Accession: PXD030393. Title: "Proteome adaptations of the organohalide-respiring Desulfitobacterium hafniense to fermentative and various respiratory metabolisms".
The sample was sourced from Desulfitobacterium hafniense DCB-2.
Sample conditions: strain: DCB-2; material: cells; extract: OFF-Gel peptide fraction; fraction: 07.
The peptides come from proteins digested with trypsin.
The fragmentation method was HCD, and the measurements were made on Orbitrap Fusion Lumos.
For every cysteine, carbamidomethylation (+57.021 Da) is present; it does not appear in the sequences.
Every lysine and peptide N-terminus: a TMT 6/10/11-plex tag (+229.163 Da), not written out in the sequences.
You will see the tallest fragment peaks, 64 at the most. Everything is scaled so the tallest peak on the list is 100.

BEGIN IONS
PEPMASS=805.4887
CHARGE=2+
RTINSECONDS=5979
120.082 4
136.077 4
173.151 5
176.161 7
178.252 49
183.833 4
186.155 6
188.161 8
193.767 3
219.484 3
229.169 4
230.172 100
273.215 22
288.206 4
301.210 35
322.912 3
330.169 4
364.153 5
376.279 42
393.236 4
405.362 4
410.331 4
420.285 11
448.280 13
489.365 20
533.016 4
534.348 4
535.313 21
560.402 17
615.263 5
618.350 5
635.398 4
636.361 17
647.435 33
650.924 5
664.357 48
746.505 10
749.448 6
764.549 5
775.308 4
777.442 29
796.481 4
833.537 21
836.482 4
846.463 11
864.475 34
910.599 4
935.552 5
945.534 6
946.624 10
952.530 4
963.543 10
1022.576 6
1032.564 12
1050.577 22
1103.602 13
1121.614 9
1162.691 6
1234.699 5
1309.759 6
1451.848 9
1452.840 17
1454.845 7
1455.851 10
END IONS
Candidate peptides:
1. AFSELSVSALK	almost certain, 99%
Modifications: only the fixed ones
Molecular formula: C68[13C]8H126N14[15N]2O21
Monoisotopic mass: 1608.9493 Da
Precursor mass error: +8.4 ppm
Source protein: YoaS (Dhaf_4239, B8FUH6)
Protein positions: 68-78
Marked peaks: 120.082 F immonium, 230.172 tag ion, 273.215 a1, 301.210 b1, 330.169 int(SEL), 364.153 int(FSE), 376.279 y1, 420.285 a2, 448.280 b2, 489.365 y2, 535.313 b3, 560.402 y3, 636.361 a4, 647.435 y4, 664.357 b4, 746.505 y5, 749.448 a5, 777.442 b5, 796.481 precursor-H2O++, 833.537 y6, 836.482 a6, 846.463 b6-H2O, 864.475 b6, 935.552 a7, 945.534 b7-H2O, 946.624 y7, 963.543 b7, 1022.576 a8, 1032.564 b8-H2O, 1050.577 b8, 1103.602 b9-H2O, 1121.614 b9, 1162.691 y9, 1234.699 b10, 1309.759 y10